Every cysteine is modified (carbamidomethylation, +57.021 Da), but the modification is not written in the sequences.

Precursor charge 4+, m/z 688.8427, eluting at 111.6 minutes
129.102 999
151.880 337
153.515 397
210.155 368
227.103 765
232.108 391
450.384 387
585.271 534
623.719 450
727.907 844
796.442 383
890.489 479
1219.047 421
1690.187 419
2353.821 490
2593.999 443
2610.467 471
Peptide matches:
1) DPCLVCNNPEVPFCYIKLSSIKV (prob. 0.60)
Measured neutral mass: 2751.342 Da
Matched peaks: 585.27 (b5) | 727.91 (y12++) | 890.49 (y15++)

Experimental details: Proteolysis: Asp-N. Acquired on Orbitrap Exploris 480 with HCD.